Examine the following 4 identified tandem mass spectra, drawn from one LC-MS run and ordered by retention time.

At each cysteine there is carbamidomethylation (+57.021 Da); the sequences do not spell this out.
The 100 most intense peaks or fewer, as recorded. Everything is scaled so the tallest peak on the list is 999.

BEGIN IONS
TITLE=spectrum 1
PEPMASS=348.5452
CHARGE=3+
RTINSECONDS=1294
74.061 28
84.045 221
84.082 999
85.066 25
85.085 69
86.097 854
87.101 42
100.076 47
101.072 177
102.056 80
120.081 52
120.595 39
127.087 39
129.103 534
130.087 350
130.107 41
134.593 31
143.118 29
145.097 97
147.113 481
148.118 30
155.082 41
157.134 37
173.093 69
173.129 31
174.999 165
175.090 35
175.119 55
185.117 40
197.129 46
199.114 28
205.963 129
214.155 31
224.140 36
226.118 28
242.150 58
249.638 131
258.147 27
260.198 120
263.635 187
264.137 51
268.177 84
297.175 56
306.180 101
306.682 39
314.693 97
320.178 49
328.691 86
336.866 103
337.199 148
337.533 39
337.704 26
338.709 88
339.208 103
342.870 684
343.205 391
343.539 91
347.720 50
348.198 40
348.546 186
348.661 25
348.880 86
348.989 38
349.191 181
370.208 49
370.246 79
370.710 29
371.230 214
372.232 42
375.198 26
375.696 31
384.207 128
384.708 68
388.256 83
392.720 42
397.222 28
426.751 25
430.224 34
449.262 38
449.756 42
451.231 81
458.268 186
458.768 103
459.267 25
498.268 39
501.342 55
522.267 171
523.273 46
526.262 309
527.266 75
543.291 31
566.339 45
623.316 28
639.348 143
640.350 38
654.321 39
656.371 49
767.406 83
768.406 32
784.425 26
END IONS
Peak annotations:
147.113  y1
74.061  y1++
260.198  y2
388.256  y3
501.342  y4
458.268  y7++
543.291  b4
656.371  b5
328.691  b5++
392.720  b6++
449.262  b7++
129.103  y1-H2O
130.087  y1-NH3
370.246  y3-H2O
371.230  y3-NH3
449.756  y7-NH3++
268.177  b2-NH3
134.593  b2-NH3++
397.222  b3-NH3
199.114  b3-NH3++
526.262  b4-NH3
263.635  b4-NH3++
639.348  b5-NH3
320.178  b5-NH3++
767.406  b6-NH3
384.207  b6-NH3++
342.870  parent-NH3+++
348.546  parent+++
214.155  int(IQ-CO)
242.150  int(IQ)
84.045  immonium E-H2O
84.082  immonium K-NH3
86.097  immonium L/I
101.072  immonium Q
102.056  immonium E
85.085  immonium K-NH3 isotope
87.101  immonium L/I isotope
130.107  y1-H2O isotope
148.118  y1 isotope
264.137  b4-NH3++ isotope
343.205  parent-NH3+++ isotope
343.539  parent-NH3+++ 2nd isotope
348.880  parent+++ isotope
372.232  y3-NH3 isotope
384.708  b6-NH3++ isotope
458.768  y7++ isotope
459.267  y7++ 2nd isotope
527.266  b4-NH3 isotope
640.350  b5-NH3 isotope
768.406  b6-NH3 isotope
What it could be:
* KREEIQLK [almost certain]
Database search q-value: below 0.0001
Observed mass: 1042.614 Da

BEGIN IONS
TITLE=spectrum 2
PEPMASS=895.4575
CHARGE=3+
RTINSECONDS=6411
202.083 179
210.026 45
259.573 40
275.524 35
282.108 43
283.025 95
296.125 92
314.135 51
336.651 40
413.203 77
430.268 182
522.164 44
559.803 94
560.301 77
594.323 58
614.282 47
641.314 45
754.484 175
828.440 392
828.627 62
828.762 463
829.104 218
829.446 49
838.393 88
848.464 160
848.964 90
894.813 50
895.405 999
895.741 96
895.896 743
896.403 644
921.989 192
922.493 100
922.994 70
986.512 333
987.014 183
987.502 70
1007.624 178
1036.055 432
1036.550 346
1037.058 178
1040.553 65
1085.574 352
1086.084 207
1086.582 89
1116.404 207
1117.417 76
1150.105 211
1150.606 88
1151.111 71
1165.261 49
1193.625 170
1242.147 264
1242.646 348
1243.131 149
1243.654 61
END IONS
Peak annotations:
430.268  y4
754.484  y7
1007.624  y10
848.464  y16++
921.989  y17++
986.512  y18++
1036.055  y19++
1085.574  y20++
1150.105  y21++
1193.625  y22++
1242.147  y23++
828.440  y23+++
202.083  b2
614.282  b6
282.108  b3-NH3
296.125  int(PSE-H2O)
314.135  int(PSE)
413.203  int(PSEV)
594.323  int(PDKPGV)
641.314  int(PSEVVE)
848.964  y16++ isotope
922.493  y17++ isotope
922.994  y17++ 2nd isotope
987.014  y18++ isotope
1036.550  y19++ isotope
1037.058  y19++ 2nd isotope
1086.084  y20++ isotope
1086.582  y20++ 2nd isotope
1150.606  y21++ isotope
1151.111  y21++ 2nd isotope
1242.646  y23++ isotope
What it could be:
* SNPSEVVEFSTCPDKPGVPVKPSVK [highly likely]
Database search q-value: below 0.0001
Observed mass: 2683.351 Da

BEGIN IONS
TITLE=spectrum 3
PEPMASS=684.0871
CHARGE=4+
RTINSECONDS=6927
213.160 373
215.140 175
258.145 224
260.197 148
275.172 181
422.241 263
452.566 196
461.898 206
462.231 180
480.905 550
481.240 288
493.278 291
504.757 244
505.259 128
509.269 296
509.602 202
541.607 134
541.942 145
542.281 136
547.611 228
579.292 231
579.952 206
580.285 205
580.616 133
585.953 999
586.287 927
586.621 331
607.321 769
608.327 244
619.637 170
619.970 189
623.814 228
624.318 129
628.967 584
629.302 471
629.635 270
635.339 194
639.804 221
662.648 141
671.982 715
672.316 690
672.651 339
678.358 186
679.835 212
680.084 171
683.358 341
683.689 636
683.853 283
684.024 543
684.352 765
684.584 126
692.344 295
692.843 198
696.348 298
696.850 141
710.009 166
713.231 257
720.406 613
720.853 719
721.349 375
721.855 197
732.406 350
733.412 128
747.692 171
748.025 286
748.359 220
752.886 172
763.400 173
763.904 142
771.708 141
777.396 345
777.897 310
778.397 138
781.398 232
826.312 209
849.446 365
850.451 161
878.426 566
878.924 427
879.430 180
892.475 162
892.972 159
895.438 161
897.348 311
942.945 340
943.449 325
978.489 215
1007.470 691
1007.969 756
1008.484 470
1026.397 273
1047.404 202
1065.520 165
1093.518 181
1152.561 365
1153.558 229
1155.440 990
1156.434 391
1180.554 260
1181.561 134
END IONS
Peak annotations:
275.172  y2
422.241  y3
493.278  y4
607.321  y5
720.406  y6
849.446  y7
978.489  y8
1093.518  y9
1180.554  y10
732.406  b6
623.814  b10++
692.344  b11++
461.898  b11+++
720.853  b12++
480.905  b12+++
777.396  b13++
547.611  b14+++
878.426  b15++
585.953  b15+++
942.945  b16++
628.967  b16+++
1007.470  b17++
671.982  b17+++
747.692  b19+++
258.145  y2-NH3
679.835  parent-NH3++++
462.231  b11+++ isotope
481.240  b12+++ isotope
586.287  b15+++ isotope
586.621  b15+++ 2nd isotope
608.327  y5 isotope
624.318  b10++ isotope
629.302  b16+++ isotope
629.635  b16+++ 2nd isotope
672.316  b17+++ isotope
672.651  b17+++ 2nd isotope
680.084  parent-NH3++++ isotope
692.843  b11++ isotope
721.349  b12++ isotope
721.855  b12++ 2nd isotope
733.412  b6 isotope
748.025  b19+++ isotope
748.359  b19+++ 2nd isotope
777.897  b13++ isotope
778.397  b13++ 2nd isotope
850.451  y7 isotope
878.924  b15++ isotope
879.430  b15++ 2nd isotope
943.449  b16++ isotope
1007.969  b17++ isotope
1181.561  y10 isotope
What it could be:
* IFRLSDQDRDHGLSDEELNAFQK [almost certain]
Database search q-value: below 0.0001
Observed mass: 2732.319 Da

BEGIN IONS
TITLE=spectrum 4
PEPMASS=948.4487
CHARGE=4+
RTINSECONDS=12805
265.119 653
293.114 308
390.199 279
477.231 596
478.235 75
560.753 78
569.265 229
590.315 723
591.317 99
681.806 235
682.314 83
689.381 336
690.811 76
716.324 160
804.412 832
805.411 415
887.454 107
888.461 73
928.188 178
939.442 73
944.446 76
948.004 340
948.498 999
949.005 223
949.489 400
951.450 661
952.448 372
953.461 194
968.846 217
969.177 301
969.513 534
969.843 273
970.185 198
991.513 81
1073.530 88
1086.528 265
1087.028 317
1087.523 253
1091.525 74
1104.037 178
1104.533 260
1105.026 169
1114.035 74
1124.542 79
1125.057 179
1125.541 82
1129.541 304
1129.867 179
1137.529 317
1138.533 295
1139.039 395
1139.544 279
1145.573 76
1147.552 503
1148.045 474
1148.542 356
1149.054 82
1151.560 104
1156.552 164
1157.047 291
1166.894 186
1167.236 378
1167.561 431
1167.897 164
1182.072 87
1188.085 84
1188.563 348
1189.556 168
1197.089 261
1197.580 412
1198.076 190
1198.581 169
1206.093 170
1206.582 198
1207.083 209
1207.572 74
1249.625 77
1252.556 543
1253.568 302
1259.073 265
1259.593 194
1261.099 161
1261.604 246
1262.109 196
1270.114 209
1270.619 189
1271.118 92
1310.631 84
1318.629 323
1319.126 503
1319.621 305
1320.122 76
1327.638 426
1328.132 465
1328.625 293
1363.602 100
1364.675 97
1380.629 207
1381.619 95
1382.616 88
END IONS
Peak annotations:
390.199  y4
477.231  y5
590.315  y6
689.381  y7
804.412  y8
951.450  y9
1137.529  y10
569.265  y10++
1252.556  y11
1380.629  y12
690.811  y12++
939.442  y25+++
1166.894  y31+++
293.114  b2
1156.552  b20++
1206.093  b21++
1270.114  b22++
1327.638  b23++
887.454  y9-CH4SO
1073.530  y10-CH4SO
560.753  y10-NH3++
1188.563  y11-CH4SO
1363.602  y12-NH3
681.806  y12-H2O++
716.324  b6-H2O
1151.560  b10-H2O
1104.037  b19-H2O++
1147.552  b20-H2O++
1197.089  b21-H2O++
1261.099  b22-H2O++
1318.629  b23-H2O++
265.119  a2
478.235  y5 isotope
591.317  y6 isotope
805.411  y8 isotope
888.461  y9-CH4SO isotope
952.448  y9 isotope
1104.533  b19-H2O++ isotope
1105.026  b19-H2O++ 2nd isotope
1138.533  y10 isotope
1139.544  y10 2nd isotope
1148.045  b20-H2O++ isotope
1148.542  b20-H2O++ 2nd isotope
1157.047  b20++ isotope
1167.236  y31+++ isotope
1167.561  y31+++ 2nd isotope
1167.897  y31+++ 3rd isotope
1197.580  b21-H2O++ isotope
1198.076  b21-H2O++ 2nd isotope
1198.581  b21-H2O++ 3rd isotope
1253.568  y11 isotope
1261.604  b22-H2O++ isotope
1262.109  b22-H2O++ 2nd isotope
1270.619  b22++ isotope
1271.118  b22++ 2nd isotope
1319.126  b23-H2O++ isotope
1319.621  b23-H2O++ 2nd isotope
1320.122  b23-H2O++ 3rd isotope
1328.132  b23++ isotope
1328.625  b23++ 2nd isotope
What it could be:
* EYLDNVQLGHILEREGGWDSVQDWM[Oxidation]DVLSGGEK [highly likely]
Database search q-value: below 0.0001
Observed mass: 3789.766 Da

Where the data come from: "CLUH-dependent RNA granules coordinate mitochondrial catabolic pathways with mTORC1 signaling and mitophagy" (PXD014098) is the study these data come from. The biological source of the sample is Mus musculus. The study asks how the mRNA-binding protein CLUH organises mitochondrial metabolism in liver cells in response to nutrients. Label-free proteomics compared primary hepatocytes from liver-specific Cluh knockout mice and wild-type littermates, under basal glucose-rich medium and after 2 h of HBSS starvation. Proteins extracted in 4% SDS, acetone precipitated, reduced/alkylated, LysC/trypsin digested, SDB-RPS StageTip desalted; Easy nLC 1000 with 50 cm C18 column, 240 min gradient, Q Exactive Plus DDA top10 HCD; MaxQuant LFQ. Proteins were digested with trypsin. Precursor fragmentation: HCD.